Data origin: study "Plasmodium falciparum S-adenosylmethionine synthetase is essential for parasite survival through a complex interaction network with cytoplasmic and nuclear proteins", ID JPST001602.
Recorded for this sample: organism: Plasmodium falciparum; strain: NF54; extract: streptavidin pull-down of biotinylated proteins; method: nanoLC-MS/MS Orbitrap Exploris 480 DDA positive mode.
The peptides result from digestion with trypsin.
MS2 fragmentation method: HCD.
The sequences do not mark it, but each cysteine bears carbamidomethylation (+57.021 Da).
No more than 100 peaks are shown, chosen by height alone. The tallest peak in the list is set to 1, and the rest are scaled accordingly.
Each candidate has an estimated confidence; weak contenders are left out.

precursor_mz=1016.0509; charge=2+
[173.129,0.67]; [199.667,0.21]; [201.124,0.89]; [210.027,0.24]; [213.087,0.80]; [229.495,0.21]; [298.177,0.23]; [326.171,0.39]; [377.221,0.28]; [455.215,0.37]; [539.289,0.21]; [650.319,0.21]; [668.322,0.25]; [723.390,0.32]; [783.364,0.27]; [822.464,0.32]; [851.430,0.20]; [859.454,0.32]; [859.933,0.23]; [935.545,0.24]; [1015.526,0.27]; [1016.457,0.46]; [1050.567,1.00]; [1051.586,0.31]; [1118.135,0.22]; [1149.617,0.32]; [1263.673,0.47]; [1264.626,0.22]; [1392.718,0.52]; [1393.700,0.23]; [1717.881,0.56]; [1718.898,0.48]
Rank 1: SLLPDIENVDLVQAFMVK, confident
Modifications: none | Formula: C92H151N21O28S | Monoisotopic mass: 2030.0758 Da | Precursor mass error: +5.6 ppm | Explained intensity: 69% | Bonds covered: 10 of 17 | Precursor neutral mass: 2030.087 Da | Stretches of unproven order: S1-L2, P4-I6, Q13-F15, M16-K18
Labelled peaks:
  377.221 y3+
  723.390 y6+
  822.464 y7+
  935.545 y8+
  1050.567 y9+
  1149.617 y10+
  1263.673 y11+
  1392.718 y12+
  1717.881 y15+
  859.454 y15++
  201.124 b2+
  173.129 a2+
  213.087 internal PD
  326.171 internal LPD
  455.215 internal PDIE
  668.322 internal PDIENV
  1718.898 y15+ isotope